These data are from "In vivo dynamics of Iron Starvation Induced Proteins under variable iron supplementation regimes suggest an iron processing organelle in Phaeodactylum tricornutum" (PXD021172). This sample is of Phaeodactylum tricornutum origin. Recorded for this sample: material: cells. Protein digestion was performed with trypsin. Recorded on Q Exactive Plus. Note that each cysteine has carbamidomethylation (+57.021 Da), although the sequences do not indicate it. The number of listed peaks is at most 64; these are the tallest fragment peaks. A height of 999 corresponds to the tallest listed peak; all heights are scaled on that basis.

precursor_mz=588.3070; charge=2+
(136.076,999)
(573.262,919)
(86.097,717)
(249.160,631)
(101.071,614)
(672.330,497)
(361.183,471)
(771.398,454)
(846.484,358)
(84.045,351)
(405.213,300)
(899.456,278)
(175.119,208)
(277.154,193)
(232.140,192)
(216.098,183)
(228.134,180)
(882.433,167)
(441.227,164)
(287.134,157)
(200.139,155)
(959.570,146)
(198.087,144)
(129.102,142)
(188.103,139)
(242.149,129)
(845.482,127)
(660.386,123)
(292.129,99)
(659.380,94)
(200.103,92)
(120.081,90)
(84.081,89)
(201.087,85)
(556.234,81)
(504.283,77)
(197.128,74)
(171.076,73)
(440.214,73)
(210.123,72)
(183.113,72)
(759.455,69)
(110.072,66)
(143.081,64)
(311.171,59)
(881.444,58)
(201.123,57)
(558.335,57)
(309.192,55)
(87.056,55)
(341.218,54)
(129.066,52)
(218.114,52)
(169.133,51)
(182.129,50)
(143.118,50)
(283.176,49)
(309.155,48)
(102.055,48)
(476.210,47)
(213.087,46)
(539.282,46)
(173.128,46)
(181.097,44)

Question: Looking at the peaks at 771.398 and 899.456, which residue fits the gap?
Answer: Between the peaks lies a gap of 128.058, matching glutamine (Q), for which the residue mass is 128.059.

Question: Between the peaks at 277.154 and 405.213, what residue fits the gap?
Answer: Between the peaks lies a gap of 128.059, matching glutamine (Q), for which the residue mass is 128.059.

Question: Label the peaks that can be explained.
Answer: 84.05 = immonium E-H2O | 86.10 = immonium L/I | 101.07 = immonium Q | 102.06 = immonium E | 136.08 = immonium Y | 169.13 = internal VP-CO | 175.12 = y1 | 197.13 = internal VP | 200.14 = internal QV-CO | 213.09 = internal PD | 228.13 = internal QV | 232.14 = y2 | 242.15 = internal LQ | 249.16 = a2 | 277.15 = b2 | 287.13 = y5²⁺ | 341.22 = internal LQV | 361.18 = y3 | 405.21 = b3 | 441.23 = y8-H2O²⁺ | 476.21 = y4 | 504.28 = b4 | 556.23 = y5-NH3 | 573.26 = y5 | 672.33 = y6 | 771.40 = y7 | 881.44 = y8-H2O | 882.43 = y8-NH3 | 899.46 = y8

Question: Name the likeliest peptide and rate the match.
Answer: YLQVVPDEGR
Confidence: very strong, 99%

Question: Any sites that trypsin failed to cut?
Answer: No, none.